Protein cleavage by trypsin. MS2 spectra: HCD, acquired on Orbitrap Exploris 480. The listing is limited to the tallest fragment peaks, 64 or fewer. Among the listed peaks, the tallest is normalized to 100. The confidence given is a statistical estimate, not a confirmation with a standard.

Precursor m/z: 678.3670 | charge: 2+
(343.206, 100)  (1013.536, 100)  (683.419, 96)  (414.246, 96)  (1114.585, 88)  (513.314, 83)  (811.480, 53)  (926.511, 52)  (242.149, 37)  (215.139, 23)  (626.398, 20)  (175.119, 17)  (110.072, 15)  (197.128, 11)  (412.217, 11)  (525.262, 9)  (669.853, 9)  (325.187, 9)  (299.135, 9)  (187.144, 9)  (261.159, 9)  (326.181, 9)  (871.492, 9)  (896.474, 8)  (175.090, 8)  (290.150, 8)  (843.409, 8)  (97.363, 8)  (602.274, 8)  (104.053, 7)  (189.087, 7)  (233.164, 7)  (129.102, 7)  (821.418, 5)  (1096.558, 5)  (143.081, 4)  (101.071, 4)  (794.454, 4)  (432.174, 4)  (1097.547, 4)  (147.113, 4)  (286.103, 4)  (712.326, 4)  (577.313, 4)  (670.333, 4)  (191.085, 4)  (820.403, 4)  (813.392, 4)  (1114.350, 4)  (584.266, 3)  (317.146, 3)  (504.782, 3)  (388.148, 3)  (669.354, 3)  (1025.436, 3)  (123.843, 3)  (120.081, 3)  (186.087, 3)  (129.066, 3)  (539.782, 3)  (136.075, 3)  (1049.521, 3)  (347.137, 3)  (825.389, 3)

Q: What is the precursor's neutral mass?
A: Subtract 1.00728 from the m/z and multiply the result by 2: 1354.719 Da.

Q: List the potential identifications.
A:
  GAITSDQGIVAPAR [very high]

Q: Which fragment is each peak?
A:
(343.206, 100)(y3+)  (1013.536, 100)(?)  (683.419, 96)(y7+)  (414.246, 96)(y4+)  (1114.585, 88)(y11+)  (513.314, 83)(y5+)  (811.480, 53)(y8+)  (926.511, 52)(y9+)  (242.149, 37)(b3+)  (215.139, 23)(internal-IT)  (626.398, 20)(y6+)  (175.119, 17)(y1+)  (110.072, 15)(?)  (197.128, 11)(internal-IT-H2O)  (412.217, 11)(b5-H2O+)  (525.262, 9)(?)  (669.853, 9)(precursor-NH3++)  (325.187, 9)(b4-H2O+)  (299.135, 9)(?)  (187.144, 9)(internal-IT-CO)  (261.159, 9)(?)  (326.181, 9)(y3-NH3+)  (871.492, 9)(?)  (896.474, 8)(?)  (175.090, 8)(?)  (290.150, 8)(?)  (843.409, 8)(?)  (97.363, 8)(?)  (602.274, 8)(?)  (104.053, 7)(?)  (189.087, 7)(internal-TS)  (233.164, 7)(?)  (129.102, 7)(?)  (821.418, 5)(?)  (1096.558, 5)(?)  (143.081, 4)(?)  (101.071, 4)(a2+)  (794.454, 4)(y8-NH3+)  (432.174, 4)(internal-TSDQ)  (1097.547, 4)(?)  (147.113, 4)(?)  (286.103, 4)(?)  (712.326, 4)(b8-H2O+)  (577.313, 4)(?)  (670.333, 4)(?)  (191.085, 4)(?)  (820.403, 4)(?)  (813.392, 4)(?)  (1114.350, 4)(?)  (584.266, 3)(?)  (317.146, 3)(?)  (504.782, 3)(?)  (388.148, 3)(internal-SDQG)  (669.354, 3)(?)  (1025.436, 3)(?)  (123.843, 3)(?)  (120.081, 3)(?)  (186.087, 3)(internal-QG)  (129.066, 3)(b2+)  (539.782, 3)(?)  (136.075, 3)(?)  (1049.521, 3)(?)  (347.137, 3)(?)  (825.389, 3)(?)

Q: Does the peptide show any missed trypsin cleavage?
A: No missed cleavages.

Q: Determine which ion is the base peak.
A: m/z 343.206, ion y3+, the last 3 residues (PAR), charge 1+.

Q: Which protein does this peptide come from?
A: Thioeseterase (Pden_2657, A1B5F0), residues 129 to 142.

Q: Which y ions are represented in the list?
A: y1, y3, y4, y5, y6, y7, y8, y9 and y11.